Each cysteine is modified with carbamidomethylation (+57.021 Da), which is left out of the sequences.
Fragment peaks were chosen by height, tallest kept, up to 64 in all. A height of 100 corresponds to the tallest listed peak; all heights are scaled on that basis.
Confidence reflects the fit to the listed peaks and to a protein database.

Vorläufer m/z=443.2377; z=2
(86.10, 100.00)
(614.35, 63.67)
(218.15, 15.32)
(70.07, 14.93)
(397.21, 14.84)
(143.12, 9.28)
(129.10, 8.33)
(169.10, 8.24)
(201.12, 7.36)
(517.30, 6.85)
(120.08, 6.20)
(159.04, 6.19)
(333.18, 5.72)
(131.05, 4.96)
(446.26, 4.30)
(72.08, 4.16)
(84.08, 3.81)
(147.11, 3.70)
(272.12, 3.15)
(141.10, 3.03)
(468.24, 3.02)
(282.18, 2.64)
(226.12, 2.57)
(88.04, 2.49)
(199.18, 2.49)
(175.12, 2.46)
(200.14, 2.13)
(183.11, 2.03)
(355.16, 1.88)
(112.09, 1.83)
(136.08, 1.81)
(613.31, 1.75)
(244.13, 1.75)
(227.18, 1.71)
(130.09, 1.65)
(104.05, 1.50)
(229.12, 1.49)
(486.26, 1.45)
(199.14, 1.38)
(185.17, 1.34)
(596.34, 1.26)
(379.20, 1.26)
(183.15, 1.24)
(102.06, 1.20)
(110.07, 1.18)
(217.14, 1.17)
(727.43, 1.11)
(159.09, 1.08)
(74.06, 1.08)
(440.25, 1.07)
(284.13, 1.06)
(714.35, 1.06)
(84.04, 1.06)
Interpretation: (+43.01)-DLPALDAK
Assignment confidence: 0.90
Calculated mass: 884.4603 Da | Precursor error: +0.6 ppm | Matched intensity: 84% | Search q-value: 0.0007 | Neutral mass: 884.461 Da | Residues whose order the peaks leave open: none
Fragment assignments: 147.11 [y1], 218.15 [y2], 333.18 [y3], 446.26 [y4], 517.30 [y5], 614.35 [y6], 727.43 [y7], 159.04 [b1], 272.12 [b2], 129.10 [y1-H2O], 130.09 [y1-NH3], 200.14 [y2-H2O], 201.12 [y2-NH3], 596.34 [y6-H2O], 131.05 [a1], 244.13 [a2], 141.10 [internal PA-CO], 169.10 [internal PA], 229.12 [internal LD], 282.18 [internal LPA], 397.21 [internal PALD], 468.24 [internal PALDA], 70.07 [P immonium], 84.08 [K-NH3 immonium], 86.10 [L/I immonium], 88.04 [D immonium]

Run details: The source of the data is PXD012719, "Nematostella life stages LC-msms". The biological source of the sample is Nematostella vectensis. Cleaved with trypsin. Measurements were performed with Q Exactive as the instrument. Processing: isotope clusters collapsed and converted to charge 1; other peaks left as measured.